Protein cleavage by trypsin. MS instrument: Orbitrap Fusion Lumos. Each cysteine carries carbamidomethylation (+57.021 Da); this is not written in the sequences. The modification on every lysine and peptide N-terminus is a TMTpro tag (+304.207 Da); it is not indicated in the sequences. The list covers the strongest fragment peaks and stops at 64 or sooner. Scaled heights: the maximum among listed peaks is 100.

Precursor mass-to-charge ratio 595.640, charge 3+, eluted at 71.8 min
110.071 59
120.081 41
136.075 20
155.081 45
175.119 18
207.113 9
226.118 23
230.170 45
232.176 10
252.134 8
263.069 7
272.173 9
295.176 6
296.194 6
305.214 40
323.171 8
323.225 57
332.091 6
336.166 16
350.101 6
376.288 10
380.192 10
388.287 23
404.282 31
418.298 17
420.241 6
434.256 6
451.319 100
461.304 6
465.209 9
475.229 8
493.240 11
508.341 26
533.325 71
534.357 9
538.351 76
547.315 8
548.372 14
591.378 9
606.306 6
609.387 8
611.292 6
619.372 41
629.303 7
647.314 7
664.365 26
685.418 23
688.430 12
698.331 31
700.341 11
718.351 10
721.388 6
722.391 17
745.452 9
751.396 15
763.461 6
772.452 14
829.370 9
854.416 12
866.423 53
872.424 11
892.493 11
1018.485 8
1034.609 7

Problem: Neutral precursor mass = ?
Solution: Take the m/z, subtract 1.00728, multiply what remains by 3, and you get 1783.898 Da.

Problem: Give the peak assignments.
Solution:
m/z 451.319: y1
m/z 538.351: y2
m/z 685.418: y3
m/z 772.452: y4
m/z 404.282: b1
m/z 533.325: b2
m/z 664.365: b3
m/z 751.396: b4
m/z 866.423: b5
m/z 376.288: a1
m/z 332.091: SDM[Oxidation]-H2O internal
m/z 350.101: SDM[Oxidation] internal
m/z 120.081: imm F
m/z 305.214: tag ion

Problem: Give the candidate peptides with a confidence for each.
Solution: VEMSDM[Oxidation]SFSK
Confidence: high, 99%

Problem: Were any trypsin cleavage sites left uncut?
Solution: No site was missed.

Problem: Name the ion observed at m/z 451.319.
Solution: The signal at m/z 451.319 is annotated y1: the last residue (K), charge 1+.